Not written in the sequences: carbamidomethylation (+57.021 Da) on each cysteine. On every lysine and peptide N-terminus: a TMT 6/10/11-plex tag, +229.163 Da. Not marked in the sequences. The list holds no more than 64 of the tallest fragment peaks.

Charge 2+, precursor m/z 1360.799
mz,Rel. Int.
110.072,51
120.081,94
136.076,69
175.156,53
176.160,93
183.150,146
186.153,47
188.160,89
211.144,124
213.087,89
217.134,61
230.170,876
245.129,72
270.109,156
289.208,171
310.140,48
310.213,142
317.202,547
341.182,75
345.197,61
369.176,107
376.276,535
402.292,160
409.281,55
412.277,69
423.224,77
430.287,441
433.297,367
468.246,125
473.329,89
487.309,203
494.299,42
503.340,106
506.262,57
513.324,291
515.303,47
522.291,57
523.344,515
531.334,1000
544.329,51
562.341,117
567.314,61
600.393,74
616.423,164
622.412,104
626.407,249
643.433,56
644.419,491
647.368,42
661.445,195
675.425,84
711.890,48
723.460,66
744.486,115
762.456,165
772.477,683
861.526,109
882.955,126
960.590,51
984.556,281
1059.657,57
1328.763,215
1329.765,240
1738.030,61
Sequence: SLTIQPDPIVVPGDVVVSLEGK
Posterior probability: 99%
PTMs: only the fixed ones
Chemical formula: C118[13C]8H212N26[15N]2O37
Theoretical neutral mass: 2719.5777 Da
Explained intensity: 78%
Bonds covered: 15 of 21
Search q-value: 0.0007
Source protein: Ganglioside GM2 activator (Gm2a, Q60648)
Species: Mus musculus
Observed mass: 2719.583 Da
Order taken from the database: P6-D7, P8-V11, P12-D14
Ion assignments: 183.150 PI-CO internal; 211.144 PI internal; 213.087 PD internal; 230.170 intact tag; 270.109 PGD internal; 289.208 a1; 310.140 PDP internal; 310.213 PIV internal; 317.202 b1; 369.176 VPGD internal; 376.276 y1; 402.292 a2; 409.281 PIVV internal; 412.277 b2-H2O; 423.224 PDPI internal; 430.287 b2; 433.297 y2; 468.246 PGDVV internal; 503.340 a3; 513.324 b3-H2O; 522.291 PDPIV internal; 531.334 b3; 544.329 y3-H2O; 562.341 y3; 567.314 PGDVVV internal; 616.423 a4; 626.407 b4-H2O; 644.419 b4; 675.425 y4; 744.486 a5; 762.456 y5; 772.477 b5; 861.526 y6; 960.590 y7; 984.556 b7; 1059.657 y8; 1328.763 y11; 1329.765 y11 M+1

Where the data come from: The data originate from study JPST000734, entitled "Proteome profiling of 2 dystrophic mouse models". The sample was sourced from Mus musculus. Digested with trypsin. Acquisition: HCD on Q Exactive.